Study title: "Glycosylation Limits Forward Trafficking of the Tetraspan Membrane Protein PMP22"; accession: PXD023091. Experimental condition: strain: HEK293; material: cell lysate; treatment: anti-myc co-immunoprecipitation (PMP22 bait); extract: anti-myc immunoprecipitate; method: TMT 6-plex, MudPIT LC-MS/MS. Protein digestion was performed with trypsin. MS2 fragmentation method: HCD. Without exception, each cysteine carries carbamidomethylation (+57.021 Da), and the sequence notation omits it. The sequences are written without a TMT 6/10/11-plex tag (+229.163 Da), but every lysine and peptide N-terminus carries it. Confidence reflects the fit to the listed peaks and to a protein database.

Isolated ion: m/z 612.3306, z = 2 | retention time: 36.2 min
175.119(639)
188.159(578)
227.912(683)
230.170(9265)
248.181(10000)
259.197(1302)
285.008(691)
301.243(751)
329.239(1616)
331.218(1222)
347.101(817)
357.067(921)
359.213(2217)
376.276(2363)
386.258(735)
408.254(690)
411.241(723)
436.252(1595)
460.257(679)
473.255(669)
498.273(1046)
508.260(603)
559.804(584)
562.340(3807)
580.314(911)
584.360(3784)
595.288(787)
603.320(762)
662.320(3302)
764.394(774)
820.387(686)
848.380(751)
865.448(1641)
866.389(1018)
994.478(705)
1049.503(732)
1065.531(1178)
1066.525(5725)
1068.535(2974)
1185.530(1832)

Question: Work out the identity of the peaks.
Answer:
230.170  tag ion
331.218  a1
359.213  b1
376.276  y1
460.257  b2
562.340  y3
603.320  precursor-H2O 2+
662.320  b4
764.394  y5
820.387  a6
848.380  b6
865.448  y6

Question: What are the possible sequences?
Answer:
- ETSDGEK (confidence 98%)

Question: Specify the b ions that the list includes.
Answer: b1, b2, b4 and b6.

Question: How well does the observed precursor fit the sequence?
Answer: Expected m/z 612.3296; deviation +1.6 ppm.

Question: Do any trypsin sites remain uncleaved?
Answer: Missed sites: 0.